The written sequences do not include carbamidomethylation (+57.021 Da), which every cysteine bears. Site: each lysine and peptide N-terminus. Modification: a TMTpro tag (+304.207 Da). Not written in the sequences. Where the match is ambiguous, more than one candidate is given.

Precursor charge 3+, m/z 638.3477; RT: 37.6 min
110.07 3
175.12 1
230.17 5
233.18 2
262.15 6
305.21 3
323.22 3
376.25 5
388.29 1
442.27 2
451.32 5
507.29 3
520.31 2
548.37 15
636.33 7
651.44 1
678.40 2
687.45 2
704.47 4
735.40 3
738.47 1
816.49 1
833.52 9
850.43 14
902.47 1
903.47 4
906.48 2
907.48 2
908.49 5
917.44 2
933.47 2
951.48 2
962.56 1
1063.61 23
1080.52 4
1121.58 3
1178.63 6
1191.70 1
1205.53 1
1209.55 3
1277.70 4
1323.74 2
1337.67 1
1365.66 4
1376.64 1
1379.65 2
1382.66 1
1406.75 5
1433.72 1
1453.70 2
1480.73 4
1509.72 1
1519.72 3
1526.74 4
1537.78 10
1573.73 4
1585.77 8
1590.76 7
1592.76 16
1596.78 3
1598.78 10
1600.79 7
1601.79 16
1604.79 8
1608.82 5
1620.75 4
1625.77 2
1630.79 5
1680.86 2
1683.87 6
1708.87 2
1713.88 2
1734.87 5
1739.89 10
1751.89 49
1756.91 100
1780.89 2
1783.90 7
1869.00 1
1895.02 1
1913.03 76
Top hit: AMEVDTEERPK (very high, 99%)
Modified residues: only the fixed ones
Formula: C69[13C]14H139N17[15N]4O27S
Theoretical neutral mass: 1912.0221 Da
Precursor error: -0.4 ppm
Intensity explained: 38%
Cleavages seen: 10 of 10
Protein match: Nucleolar protein 16 (Nop16, Q1RP77)
Residues: 75-85
Species: Rattus norvegicus
Precursor neutral mass: 1912.021 Da
Peak identities: [(1913.03, "precursor"), (1063.61, "y6"), (548.37, "y2"), (850.43, "b5"), (1537.78, "y10"), (833.52, "y4"), (636.33, "b3"), (1178.63, "y7"), (451.32, "y1"), (376.25, "b1"), (1406.75, "y9"), (704.47, "y3"), (1277.70, "y8"), (1365.66, "b9"), (1080.52, "b7"), (305.21, "cleaved tag"), (735.40, "b4"), (507.29, "b2"), (1209.55, "b8"), (933.47, "b6-H2O"), (687.45, "y3-NH3"), (951.48, "b6"), (1337.67, "a9"), (816.49, "y4-NH3"), (962.56, "y5")]

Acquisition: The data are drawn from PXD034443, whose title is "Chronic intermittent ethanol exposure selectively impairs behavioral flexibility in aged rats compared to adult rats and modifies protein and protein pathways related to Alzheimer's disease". Source species: Rattus norvegicus. Experimental condition: material: hippocampus; time: young adult (8 weeks old at start); tmt mix: ethanol gavage and water gavage rats; fraction: 16. The peptides result from digestion with trypsin. MS/MS acquired on Q Exactive HF.